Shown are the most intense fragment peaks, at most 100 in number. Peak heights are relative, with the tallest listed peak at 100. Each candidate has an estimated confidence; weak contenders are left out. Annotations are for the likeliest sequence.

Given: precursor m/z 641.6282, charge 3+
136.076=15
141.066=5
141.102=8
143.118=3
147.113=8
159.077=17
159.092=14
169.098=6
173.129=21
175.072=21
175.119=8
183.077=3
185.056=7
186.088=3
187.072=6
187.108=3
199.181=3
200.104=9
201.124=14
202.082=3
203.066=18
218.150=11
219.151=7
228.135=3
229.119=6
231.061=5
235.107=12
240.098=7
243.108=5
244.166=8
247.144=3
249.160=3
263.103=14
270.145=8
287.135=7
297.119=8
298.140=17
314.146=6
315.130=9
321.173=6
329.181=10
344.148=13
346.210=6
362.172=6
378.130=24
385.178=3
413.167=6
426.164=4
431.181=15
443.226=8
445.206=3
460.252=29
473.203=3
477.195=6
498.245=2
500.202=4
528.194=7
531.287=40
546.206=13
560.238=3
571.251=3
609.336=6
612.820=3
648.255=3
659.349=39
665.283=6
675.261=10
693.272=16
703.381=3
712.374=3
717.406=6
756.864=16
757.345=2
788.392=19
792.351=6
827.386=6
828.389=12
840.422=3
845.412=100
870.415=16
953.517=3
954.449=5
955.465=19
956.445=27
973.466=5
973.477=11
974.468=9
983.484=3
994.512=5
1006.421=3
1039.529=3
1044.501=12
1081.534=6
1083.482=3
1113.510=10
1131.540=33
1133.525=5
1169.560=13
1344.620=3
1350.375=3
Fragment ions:
| m/z | ion |
|---|---|
| 147.113 | y1 +K |
| 218.150 | y2 +A |
| 346.210 | y3 +Q |
| 460.252 | y4 +N |
| 531.287 | y5 +A |
| 659.349 | y6 +Q |
| 788.392 | y7 +E |
| 845.412 | y8 +G |
| 973.466 | y9 +Q |
| 1044.501 | y10 +A |
| 1131.540 | y11 +S |
| 203.066 | b2 +DS |
| 431.181 | b4 +LD |
| 546.206 | b5 +D |
| 693.272 | b6 +F |
| 201.124 | y2-NH3 |
| 329.181 | y3-NH3 |
| 443.226 | y4-NH3 |
| 828.389 | y8-NH3 |
| 955.465 | y9-H2O |
| 956.445 | y9-NH3 |
| 185.056 | b2-H2O |
| 298.140 | b3-H2O |
| 413.167 | b4-H2O |
| 528.194 | b5-H2O |
| 675.261 | b6-H2O |
| 175.072 | a2 |
| 665.283 | a6 |
| 141.066 | internal-SA-H2O |
| 159.077 | internal-SA |
| 169.098 | internal-VS-H2O |
| 186.088 | internal-QG |
| 187.072 | internal-GE |
| 187.108 | internal-VS |
| 200.104 | internal-AQ |
| 219.151 | internal-FV-CO |
| 229.119 | internal-LD |
| 231.061 | internal-DD |
| 235.107 | internal-DF-CO |
| 243.108 | internal-NQ |
| 247.144 | internal-FV |
| 263.103 | internal-DF |
| 287.135 | internal-SAQ |
| 297.119 | internal-QGE-H2O |
| 314.146 | internal-QAN |
| 315.130 | internal-QGE |
| 344.148 | internal-LDD |
| 362.172 | internal-DFV |
| 378.130 | internal-DDF |
| 477.195 | internal-DDFV |
First choice: DSLDDFVSAQGEQANQAK
Match confidence: secure
Runners-up: none in contention
Precursor error: -1.3 ppm | Bonds covered: 15 of 17 | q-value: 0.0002 | Protein match: Transport protein USO1 (SMACR_09359, A0A8S8ZFR5) | Protein positions: 1305-1322 | Species: Sordaria macrospora | Observed mass: 1921.863 Da

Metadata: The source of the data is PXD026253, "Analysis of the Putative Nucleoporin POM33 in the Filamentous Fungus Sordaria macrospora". Derived from Sordaria macrospora. The study asks which proteins interact with the putative nucleoporin POM33 in Sordaria macrospora, and whether it anchors the STRIPAK complex. TagRFP-T pulldowns from a POM33-TagRFP-T complemented deletion strain were compared with a free TagRFP-T control strain, with three biological replicates in two independent experiments, followed by label-free quantification. Sample conditions: material: mycelium; medium: biomalt maize medium (BMM), liquid; time: 3 days growth; extract: anti-TagRFP-T pulldown, in-gel tryptic digest. The enzyme used for digestion was trypsin. Instrument | Q Exactive HF. Note that fragments of known charge are reported as if singly charged.